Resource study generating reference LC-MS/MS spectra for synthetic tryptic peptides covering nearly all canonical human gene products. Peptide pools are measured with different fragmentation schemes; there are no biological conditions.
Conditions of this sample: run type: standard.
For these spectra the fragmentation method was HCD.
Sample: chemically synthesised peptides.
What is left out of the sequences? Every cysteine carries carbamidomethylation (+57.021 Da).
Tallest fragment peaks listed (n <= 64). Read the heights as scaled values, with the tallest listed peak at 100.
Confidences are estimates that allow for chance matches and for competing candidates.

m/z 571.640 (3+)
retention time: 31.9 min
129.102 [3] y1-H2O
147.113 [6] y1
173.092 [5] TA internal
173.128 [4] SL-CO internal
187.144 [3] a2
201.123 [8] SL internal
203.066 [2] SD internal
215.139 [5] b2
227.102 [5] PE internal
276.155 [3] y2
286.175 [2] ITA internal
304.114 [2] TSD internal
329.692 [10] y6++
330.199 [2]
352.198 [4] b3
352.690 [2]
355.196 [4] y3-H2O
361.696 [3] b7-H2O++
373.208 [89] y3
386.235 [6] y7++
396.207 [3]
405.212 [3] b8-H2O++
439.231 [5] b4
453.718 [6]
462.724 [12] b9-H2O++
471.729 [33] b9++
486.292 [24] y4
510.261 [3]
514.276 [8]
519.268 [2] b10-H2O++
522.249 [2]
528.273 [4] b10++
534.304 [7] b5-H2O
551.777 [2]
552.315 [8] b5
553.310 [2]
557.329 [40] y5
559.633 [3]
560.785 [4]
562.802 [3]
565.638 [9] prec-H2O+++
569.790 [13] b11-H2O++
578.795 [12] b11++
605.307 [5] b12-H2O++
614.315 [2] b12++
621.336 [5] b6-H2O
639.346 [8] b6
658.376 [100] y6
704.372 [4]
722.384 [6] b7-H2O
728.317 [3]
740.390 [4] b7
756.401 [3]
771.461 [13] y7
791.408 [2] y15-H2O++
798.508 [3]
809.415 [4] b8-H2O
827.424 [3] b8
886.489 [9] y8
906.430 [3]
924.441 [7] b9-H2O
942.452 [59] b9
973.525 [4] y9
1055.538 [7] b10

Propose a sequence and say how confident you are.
{"LTHSLSTSDITAIPEK": "firm"}

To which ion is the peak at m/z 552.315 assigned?
That's b5 at m/z 552.315, in other words the first 5 residues (LTHSL), charge 1+.

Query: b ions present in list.
b2, b3, b4, b5, b6, b7, b8, b9, b10, b11 and b12.

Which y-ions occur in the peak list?
y1, y2, y3, y4, y5, y6, y7, y8 and y9.